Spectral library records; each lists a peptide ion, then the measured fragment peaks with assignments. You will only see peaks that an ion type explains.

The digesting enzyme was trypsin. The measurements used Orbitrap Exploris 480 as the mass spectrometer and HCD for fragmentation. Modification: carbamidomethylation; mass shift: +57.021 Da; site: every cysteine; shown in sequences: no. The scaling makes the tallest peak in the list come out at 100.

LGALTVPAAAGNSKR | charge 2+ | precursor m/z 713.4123
```
157.133 <8%> [int. AL-CO]
171.112 <3%> [b2]
175.118 <3%> [y1]
185.128 <4%> [int. AL]
197.128 <2%> [int. VP]
201.123 <1%> [int. TV]
215.138 <2%> [int. LT]
242.149 <12%> [b3]
327.239 <4%> [a4]
343.196 <3%> [int. GALT]
355.234 <3%> [b4]
436.240 <6%> [y9++]
438.270 <8%> [b5-H2O]
456.281 <5%> [b5]
485.773 <1%> [y10++]
527.354 <3%> [a6]
537.339 <12%> [b6-H2O]
555.349 <4%> [b6]
561.310 <2%> [y5]
632.349 <3%> [y6]
703.383 <2%> [y7]
704.406 <3%> [parent-H2O++]
774.414 <3%> [y8]
854.448 <2%> [y9-NH3]
871.472 <100%> [y9]
970.541 <11%> [y10]
1071.588 <12%> [y11]
```
Est. probability: 99%

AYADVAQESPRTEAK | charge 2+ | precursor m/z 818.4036
```
129.102 <86%> [y1-H2O]
130.087 <11%> [y1-NH3]
136.076 <25%> [immonium Y]
147.113 <22%> [y1]
207.113 <34%> [a2]
218.149 <17%> [y2]
235.107 <38%> [b2]
286.139 <9%> [int. ADV]
306.145 <15%> [b3]
357.178 <11%> [int. ADVA]
421.170 <42%> [b4]
492.245 <19%> [a5]
520.240 <20%> [b5]
558.781 <11%> [y10++]
591.275 <12%> [b6]
608.323 <25%> [y11++]
665.831 <17%> [y12++]
719.332 <13%> [b7]
788.425 <41%> [y7]
809.383 <54%> [parent-H2O++]
809.883 <60%> [parent-NH3++]
917.455 <49%> [y8]
1045.528 <50%> [y9]
1116.561 <100%> [y10]
1215.626 <16%> [y11]
1330.651 <19%> [y12]
1401.686 <17%> [y13]
1418.663 <13%> [b13]
1489.686 <9%> [b14]
```
Est. probability: 99%

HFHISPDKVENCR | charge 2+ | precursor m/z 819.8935
```
110.071 <22%> [immonium H]
120.081 <9%> [immonium F]
175.119 <22%> [y1]
223.155 <12%> [int. HI-CO]
244.092 <20%> [int. EN]
251.150 <12%> [int. HI]
257.139 <24%> [a2]
285.134 <65%> [b2]
404.183 <42%> [b3-H2O]
422.194 <20%> [b3]
449.191 <7%> [y3]
507.285 <9%> [a4]
535.277 <21%> [b4]
604.303 <11%> [b5-H2O]
622.312 <13%> [b5]
677.829 <100%> [y11++]
751.363 <43%> [y12++]
805.397 <28%> [y6]
810.886 <45%> [parent-H2O++]
1017.475 <47%> [y8]
1104.509 <97%> [y9]
1217.592 <48%> [y10]
1354.654 <55%> [y11]
```
Est. probability: 99%

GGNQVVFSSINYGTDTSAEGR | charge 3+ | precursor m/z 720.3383
```
101.071 <15%> [immonium Q]
120.081 <20%> [immonium F]
136.076 <76%> [immonium Y]
175.119 <14%> [y1]
232.140 <17%> [y2]
357.148 <20%> [b4]
432.220 <14%> [y4]
439.193 <24%> [b5-NH3]
456.220 <23%> [b5]
519.251 <26%> [y5]
538.264 <15%> [b6-NH3]
555.288 <18%> [b6]
620.302 <33%> [y6]
702.360 <15%> [b7]
735.322 <40%> [y7]
836.374 <32%> [y8]
875.385 <32%> [y9-H2O]
893.394 <100%> [y9]
1056.459 <31%> [y10]
1152.492 <18%> [y11-H2O]
1153.480 <15%> [y11-NH3]
1170.501 <38%> [y11]
```
Est. probability: 99%

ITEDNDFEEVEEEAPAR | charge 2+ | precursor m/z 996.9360
```
102.055 <7%> [immonium E]
175.119 <19%> [y1]
187.144 <29%> [a2]
197.128 <29%> [b2-H2O]
215.139 <32%> [b2]
231.097 <10%> [int. TE]
326.172 <22%> [b3-H2O]
343.208 <87%> [y3]
345.103 <7%> [int. DND]
346.124 <13%> [int. TED]
414.245 <59%> [y4]
459.208 <13%> [b4]
474.146 <11%> [int. EDND]
543.288 <30%> [y5]
573.249 <7%> [b5]
670.268 <8%> [b6-H2O]
671.253 <20%> [b6-NH3]
672.336 <44%> [y6]
688.279 <19%> [b6]
783.360 <9%> [y7-H2O]
801.372 <100%> [y7]
817.328 <6%> [b7-H2O]
818.322 <9%> [b7-NH3]
835.342 <6%> [b7]
900.441 <70%> [y8]
947.370 <7%> [b8-NH3]
964.381 <8%> [b8]
1011.473 <10%> [y9-H2O]
1029.484 <79%> [y9]
1076.412 <6%> [b9-NH3]
1093.431 <8%> [b9]
1140.513 <13%> [y10-H2O]
1158.526 <87%> [y10]
1305.594 <63%> [y11]
1420.623 <34%> [y12]
1534.663 <23%> [y13]
1649.702 <26%> [y14]
1778.747 <14%> [y15]
```
Est. probability: 99%

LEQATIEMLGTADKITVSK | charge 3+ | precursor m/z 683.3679
```
101.071 <43%> [immonium Q]
102.055 <21%> [immonium E]
104.053 <19%> [immonium M]
129.102 <29%> [y1-H2O]
130.086 <10%> [y1-NH3]
147.113 <26%> [y1]
200.103 <12%> [int. QA]
215.139 <100%> [a2]
234.145 <30%> [y2]
240.097 <13%> [int. EQ-H2O]
243.133 <65%> [b2]
258.109 <9%> [int. EQ]
344.183 <9%> [int. TIE]
371.192 <26%> [b3]
434.261 <11%> [y4]
510.290 <12%> [y10++]
526.254 <10%> [b5-NH3]
632.354 <19%> [y12++]
687.869 <11%> [y13-H2O++]
696.872 <38%> [y13++]
753.417 <23%> [y14++]
803.938 <34%> [y15++]
839.458 <39%> [y16++]
861.510 <15%> [y8]
894.484 <16%> [y17-H2O++]
894.977 <31%> [y17-NH3++]
903.489 <40%> [y17++]
959.495 <12%> [y18-NH3++]
962.548 <13%> [y9]
968.004 <13%> [y18++]
1019.573 <63%> [y10]
1132.657 <24%> [y11]
1263.693 <15%> [y12]
1392.741 <16%> [y13]
```
Est. probability: 99%